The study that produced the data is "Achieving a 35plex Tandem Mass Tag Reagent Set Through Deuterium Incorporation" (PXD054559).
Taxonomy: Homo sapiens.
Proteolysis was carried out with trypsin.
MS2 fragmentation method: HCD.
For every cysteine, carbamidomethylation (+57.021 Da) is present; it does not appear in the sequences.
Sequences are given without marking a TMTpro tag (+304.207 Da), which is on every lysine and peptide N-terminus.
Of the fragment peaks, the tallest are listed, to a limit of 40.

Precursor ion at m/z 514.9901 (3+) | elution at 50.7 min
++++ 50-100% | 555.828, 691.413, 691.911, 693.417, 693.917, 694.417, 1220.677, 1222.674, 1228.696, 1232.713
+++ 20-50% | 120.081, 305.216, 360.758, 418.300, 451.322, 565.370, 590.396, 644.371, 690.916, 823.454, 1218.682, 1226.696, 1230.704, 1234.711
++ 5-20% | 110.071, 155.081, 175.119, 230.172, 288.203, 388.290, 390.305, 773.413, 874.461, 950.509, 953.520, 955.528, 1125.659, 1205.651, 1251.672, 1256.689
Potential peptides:
- IFEEIRK [95%]
Mods: only the fixed ones
Elemental formula: C59[13C]14H121N13[15N]4O18
Intensity explained: 31%
Cleavages seen: 5 of 6
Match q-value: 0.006
Taxon: Homo sapiens
Order taken from the database: I5-R6
Ion assignments: y1 at 451.322, y3^2 at 360.758, y6 at 1125.659, b1 at 418.300, b2 at 565.370, b3 at 694.417, b4 at 823.454, y2-NH3 at 590.396, a1 at 390.305, imm. F at 120.081, intact tag at 305.216